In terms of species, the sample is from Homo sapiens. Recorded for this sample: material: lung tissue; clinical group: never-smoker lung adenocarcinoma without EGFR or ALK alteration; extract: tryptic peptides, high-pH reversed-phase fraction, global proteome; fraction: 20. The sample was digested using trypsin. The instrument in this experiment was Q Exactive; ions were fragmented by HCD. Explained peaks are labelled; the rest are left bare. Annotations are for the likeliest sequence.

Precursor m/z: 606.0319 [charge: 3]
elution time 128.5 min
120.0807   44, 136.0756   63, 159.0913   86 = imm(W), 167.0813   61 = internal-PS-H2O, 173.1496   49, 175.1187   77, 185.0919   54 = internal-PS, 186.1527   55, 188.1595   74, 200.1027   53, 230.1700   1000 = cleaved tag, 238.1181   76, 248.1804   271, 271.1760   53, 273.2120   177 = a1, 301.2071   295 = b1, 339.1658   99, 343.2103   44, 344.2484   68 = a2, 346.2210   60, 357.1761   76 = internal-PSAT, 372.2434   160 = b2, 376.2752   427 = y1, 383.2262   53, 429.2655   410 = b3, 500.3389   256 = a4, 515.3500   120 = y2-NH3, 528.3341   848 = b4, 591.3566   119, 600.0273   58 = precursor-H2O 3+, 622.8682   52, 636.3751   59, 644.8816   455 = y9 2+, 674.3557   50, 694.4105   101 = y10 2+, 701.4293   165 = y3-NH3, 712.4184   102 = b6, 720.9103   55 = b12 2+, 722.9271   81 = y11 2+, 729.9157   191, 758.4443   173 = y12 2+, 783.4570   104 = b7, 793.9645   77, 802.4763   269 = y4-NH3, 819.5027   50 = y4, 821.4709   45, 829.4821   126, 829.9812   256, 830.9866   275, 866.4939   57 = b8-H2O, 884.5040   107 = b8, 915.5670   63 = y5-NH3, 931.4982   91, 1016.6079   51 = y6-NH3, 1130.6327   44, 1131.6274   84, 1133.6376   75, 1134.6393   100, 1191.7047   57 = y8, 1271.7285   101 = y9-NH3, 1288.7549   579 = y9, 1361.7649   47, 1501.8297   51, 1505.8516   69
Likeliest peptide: [+229.1629]-AAGVPSATITWRK[+229.1629] (0.99)
Modifications: a TMT 6/10/11-plex tag on the N-terminus and a TMT 6/10/11-plex tag on K13
Formula: C77[13C]8H140N20[15N]2O21
Precursor mass error: -1.9 ppm
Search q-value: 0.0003
Source protein: Basement membrane-specific heparan sulfate proteoglycan core protein (HSPG2, P98160)
Protein positions: 1979-1991
Species: Homo sapiens
Order not fixed by the main ion series: T10-R12